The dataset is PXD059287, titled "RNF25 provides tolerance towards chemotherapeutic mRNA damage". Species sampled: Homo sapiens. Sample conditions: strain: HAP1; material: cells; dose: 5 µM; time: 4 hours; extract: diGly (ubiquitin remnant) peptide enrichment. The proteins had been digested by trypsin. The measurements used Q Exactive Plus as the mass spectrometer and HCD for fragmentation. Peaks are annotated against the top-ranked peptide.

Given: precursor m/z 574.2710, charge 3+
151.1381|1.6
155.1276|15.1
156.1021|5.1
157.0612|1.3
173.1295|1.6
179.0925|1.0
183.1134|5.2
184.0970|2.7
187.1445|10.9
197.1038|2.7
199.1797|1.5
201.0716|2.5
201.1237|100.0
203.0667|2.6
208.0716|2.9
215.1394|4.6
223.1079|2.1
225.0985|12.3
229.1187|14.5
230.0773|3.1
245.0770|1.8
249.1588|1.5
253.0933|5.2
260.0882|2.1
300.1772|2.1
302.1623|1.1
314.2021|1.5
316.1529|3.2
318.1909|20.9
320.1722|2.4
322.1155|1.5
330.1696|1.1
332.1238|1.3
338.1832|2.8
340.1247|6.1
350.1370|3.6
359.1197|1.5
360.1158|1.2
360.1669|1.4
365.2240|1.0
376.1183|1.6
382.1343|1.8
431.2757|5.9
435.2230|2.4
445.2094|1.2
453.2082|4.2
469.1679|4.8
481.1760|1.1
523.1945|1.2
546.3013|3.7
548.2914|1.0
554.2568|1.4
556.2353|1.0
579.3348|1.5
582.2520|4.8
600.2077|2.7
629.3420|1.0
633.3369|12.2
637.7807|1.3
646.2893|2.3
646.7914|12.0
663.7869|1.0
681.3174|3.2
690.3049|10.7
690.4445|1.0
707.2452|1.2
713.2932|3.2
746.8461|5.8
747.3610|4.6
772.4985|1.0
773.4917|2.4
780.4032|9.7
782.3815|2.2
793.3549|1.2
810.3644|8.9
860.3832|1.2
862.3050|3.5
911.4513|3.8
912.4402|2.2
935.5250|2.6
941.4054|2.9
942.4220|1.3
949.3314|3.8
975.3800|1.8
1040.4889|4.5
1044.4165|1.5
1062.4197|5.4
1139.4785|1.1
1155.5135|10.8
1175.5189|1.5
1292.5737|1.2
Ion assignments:
mz,ion
155.1276,y(1) +K[+8.0142]
318.1909,y(2) +Y
431.2757,y(3) +I
546.3013,y(4) +D
633.3369,y(5) +S
780.4032,y(6) +F
911.4513,y(7) +M
1040.4889,y(8) +E
1155.5135,y(9) +D
1292.5737,y(10) +H
646.7914,y(10)++
690.3049,y(11)++ +S
746.8461,y(12)++ +I
229.1187,b(2) +DL
681.3174,b(6)
810.3644,b(7) +E
941.4054,b(8) +M
1175.5189,b(10) +FS
637.7807,y(10)-H2O++
201.1237,a(2)
197.1038,int(SH-CO)
203.0667,int(SD)
225.0985,int(SH)
245.0770,int(DE)
253.0933,int(HD)
316.1529,int(SDI)
320.1722,int(ISH-H2O)
322.1155,int(SHD-H2O)
332.1238,int(FSD-H2O)
338.1832,int(ISH)
340.1247,int(SHD)
350.1370,int(FSD)
376.1183,int(DEM)
382.1343,int(HDE)
453.2082,int(ISHD)
469.1679,int(SHDE)
481.1760,int(MFSD)
First choice: DLISHDEMFSDIYK[+8.0142], probability 0.99
Formula: C70[13C]6H113N15[15N]2O26S
Monoisotopic mass: 1719.7905 Da
Bonds covered: 12 of 13
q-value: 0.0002
Protein: Translationally-controlled tumor protein (TPT1, P13693)
Residues whose order the peaks leave open: D1-L2